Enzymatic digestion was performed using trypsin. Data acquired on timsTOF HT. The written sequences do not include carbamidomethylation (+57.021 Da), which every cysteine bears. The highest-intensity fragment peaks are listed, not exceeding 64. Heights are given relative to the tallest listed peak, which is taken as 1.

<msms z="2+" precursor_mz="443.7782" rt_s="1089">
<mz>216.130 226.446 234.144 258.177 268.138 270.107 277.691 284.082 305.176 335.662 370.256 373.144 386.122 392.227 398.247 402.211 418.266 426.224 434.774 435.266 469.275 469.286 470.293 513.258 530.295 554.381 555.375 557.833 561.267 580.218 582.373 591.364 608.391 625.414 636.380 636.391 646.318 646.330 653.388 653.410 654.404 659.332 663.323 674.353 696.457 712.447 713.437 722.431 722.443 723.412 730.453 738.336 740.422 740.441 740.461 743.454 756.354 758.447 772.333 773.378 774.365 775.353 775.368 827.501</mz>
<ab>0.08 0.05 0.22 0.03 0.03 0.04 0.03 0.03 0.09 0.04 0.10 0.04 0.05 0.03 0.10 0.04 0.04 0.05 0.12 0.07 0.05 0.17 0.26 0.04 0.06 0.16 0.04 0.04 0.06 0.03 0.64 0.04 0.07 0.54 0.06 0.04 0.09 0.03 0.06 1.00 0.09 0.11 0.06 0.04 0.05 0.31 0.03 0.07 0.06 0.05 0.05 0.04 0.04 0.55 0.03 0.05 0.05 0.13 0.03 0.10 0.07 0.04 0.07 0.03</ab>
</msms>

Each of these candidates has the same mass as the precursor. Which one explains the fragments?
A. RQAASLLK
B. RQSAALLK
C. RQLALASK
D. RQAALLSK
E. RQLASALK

C fits best.

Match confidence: 99%
Labelled peaks:
y2	234.144
y3	305.176
y4	418.266
y7	730.453
b3	398.247
b4	469.286
b5	582.373
b6	653.410
b7	740.441
y2-H2O	216.130
y7-H2O	712.447
b2-NH3	268.138
b6-NH3	636.380
b7-H2O	722.431
b7-NH3	723.412
a3	370.256
a6	625.414
p-H2O^2+	434.774
p-NH3^2+	435.266